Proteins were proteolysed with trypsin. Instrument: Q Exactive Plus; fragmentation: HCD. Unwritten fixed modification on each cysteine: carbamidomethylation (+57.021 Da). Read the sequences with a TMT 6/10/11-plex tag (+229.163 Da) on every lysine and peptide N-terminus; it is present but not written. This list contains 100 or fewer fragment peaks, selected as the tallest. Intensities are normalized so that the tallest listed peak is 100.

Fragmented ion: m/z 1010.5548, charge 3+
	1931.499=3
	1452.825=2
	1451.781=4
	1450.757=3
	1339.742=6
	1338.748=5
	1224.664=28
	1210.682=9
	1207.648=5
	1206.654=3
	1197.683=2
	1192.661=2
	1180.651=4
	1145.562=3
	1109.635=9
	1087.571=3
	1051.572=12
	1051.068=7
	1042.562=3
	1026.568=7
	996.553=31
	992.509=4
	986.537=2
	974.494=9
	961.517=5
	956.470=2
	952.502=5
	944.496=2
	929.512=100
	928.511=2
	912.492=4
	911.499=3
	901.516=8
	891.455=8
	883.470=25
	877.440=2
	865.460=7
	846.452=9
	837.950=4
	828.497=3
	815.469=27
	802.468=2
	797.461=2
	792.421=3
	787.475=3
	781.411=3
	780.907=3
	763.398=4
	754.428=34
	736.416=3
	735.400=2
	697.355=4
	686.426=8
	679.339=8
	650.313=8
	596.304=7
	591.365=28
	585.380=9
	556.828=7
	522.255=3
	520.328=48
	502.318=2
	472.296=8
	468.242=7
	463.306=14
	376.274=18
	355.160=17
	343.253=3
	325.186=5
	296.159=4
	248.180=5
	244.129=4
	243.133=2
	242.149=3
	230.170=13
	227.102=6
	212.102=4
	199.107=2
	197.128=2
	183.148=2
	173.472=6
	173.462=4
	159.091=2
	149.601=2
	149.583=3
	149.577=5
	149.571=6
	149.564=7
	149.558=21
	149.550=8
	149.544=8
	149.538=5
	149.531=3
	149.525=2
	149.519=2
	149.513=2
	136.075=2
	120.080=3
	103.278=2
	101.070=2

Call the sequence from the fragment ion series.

The neutral mass is 3028.643 Da for the 3+ precursor at m/z 1010.5548.

Reading from the C-terminal end, the y series starts at water plus a proton (19.018):
y1 376.274: +357.256 = K(+229.16)
y2 463.306: +87.032 = S
y3 520.328: +57.022 = G
y4 591.365: +71.037 = A
y5 754.428: +163.063 = Y
y6 883.470: +129.042 = E
y7 996.553: +113.083 = L/I
y8 1109.635: +113.082 = L/I
y9 1210.682: +101.047 = T
y10 1338.748: +128.066 = Q
From the last y ion to the intact peptide (MH+): 1690.90 = an unassigned stretch

In the b series, reading runs from the N-terminus and begins at a proton (1.007):
b1 343.253: +342.246 = L/I with the terminal +229.16
b2 472.296: +129.043 = E
b3 585.380: +113.084 = L/I
b4 686.426: +101.046 = T
b5 815.469: +129.043 = E
b6 929.512: +114.043 = N
b7 1026.568: +97.056 = P
b9 1224.664: +198.096 = perhaps P + T (order unknown)
b11 1450.757: +226.093 = perhaps E + P (order unknown)

The complement of y 1338.748 lies 241.15 from b 1450.757: perhaps L/I + Q (order unknown)

So far the sequence reads LELTENP<gap 198.096><gap 226.093><gap 241.15>QTLLEYAGSK, with masses in place of the unread parts. L stands for leucine or isoleucine, which have the same mass.

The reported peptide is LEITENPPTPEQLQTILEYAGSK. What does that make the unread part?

198.096 Da is PT, whose residues add up to 198.100.
226.093 Da is PE, whose residues add up to 226.095.
241.15 Da is QL, whose residues add up to 241.143.
The peptide's calculated mass is 3028.637 Da.

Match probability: 0.99
Matched peaks: 101.070 [immonium Q], 136.075 [immonium Y], 199.107 [PT internal], 212.102 [NP internal], 227.102 [PE internal], 230.170 [intact tag], 242.149 [QL internal], 243.133 [EI internal], 296.159 [PPT internal], 343.253 [b1], 355.160 [PEQ internal], 376.274 [y1], 463.306 [y2], 468.242 [PEQL internal], 472.296 [b2], 502.318 [y3-H2O], 520.328 [y3], 522.255 [PPTPE internal], 585.380 [b3], 591.365 [y4], 596.304 [PEQLQ internal], 650.313 [PPTPEQ internal], 686.426 [b4], 736.416 [y5-H2O], 754.428 [y5], 787.475 [a5], 797.461 [b5-H2O], 815.469 [b5], 846.452 [y13-NH3^2+], 865.460 [y6-H2O], 883.470 [y6], 901.516 [a6], 911.499 [b6-H2O], 912.492 [b6-NH3], 929.512 [b6], 996.553 [y7], 1026.568 [b7], 1042.562 [y17-NH3^2+], 1051.068 [y17^2+], 1051.572 [y17^2+ iso1], 1109.635 [y8], 1206.654 [b9-H2O], 1207.648 [b9-NH3], 1210.682 [y9], 1224.664 [b9], 1338.748 [y10], 1339.742 [y10 iso1], 1450.757 [b11]